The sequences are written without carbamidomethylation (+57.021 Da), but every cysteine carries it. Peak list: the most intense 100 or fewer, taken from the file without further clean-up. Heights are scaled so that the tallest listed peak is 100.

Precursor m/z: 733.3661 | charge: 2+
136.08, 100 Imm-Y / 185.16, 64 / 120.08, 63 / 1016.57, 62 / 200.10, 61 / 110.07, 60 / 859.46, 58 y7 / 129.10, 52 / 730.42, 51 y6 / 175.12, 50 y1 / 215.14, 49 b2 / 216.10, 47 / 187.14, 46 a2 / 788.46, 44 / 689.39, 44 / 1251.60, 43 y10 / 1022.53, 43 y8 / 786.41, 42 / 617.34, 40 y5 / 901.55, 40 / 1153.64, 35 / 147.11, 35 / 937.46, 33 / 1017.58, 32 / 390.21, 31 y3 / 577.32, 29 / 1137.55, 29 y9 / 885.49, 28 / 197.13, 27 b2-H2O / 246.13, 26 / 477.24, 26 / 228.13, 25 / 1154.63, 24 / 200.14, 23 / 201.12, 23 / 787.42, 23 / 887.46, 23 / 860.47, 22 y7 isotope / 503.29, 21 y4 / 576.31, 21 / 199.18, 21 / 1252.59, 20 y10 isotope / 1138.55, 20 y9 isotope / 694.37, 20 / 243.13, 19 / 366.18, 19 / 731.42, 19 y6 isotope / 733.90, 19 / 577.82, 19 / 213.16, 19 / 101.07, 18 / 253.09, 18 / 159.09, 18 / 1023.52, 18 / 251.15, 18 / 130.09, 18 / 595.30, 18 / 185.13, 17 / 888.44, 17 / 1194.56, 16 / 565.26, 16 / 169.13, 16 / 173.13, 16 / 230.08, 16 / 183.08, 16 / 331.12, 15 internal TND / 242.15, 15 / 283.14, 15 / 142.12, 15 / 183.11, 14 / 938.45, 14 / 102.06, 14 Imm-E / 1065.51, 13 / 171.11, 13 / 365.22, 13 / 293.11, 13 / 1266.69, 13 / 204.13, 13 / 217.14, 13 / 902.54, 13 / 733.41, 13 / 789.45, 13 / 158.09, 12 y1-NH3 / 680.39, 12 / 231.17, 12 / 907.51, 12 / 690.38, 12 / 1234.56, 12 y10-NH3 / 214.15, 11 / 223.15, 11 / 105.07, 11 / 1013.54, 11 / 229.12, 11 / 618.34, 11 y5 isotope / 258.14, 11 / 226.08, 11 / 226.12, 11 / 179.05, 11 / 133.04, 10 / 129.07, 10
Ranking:
* LTNDYELNITNR	0.99
Modified residues: none
Error: -2.2 ppm
Matched intensity: 30%
Cleavages seen: 9 of 11
From protein: Serpin B13 (SERPINB13, Q9UIV8)
Location: 96-107
Observed mass: 1464.718 Da

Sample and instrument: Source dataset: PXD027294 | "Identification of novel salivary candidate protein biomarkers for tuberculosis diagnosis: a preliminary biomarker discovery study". The biological source of the sample is Homo sapiens. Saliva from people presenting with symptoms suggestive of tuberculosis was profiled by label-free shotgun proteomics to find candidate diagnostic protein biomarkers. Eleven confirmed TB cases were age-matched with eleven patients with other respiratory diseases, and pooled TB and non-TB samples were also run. Conditions of this sample: material: saliva. The digesting enzyme was trypsin. Run on Q Exactive, fragmented with HCD.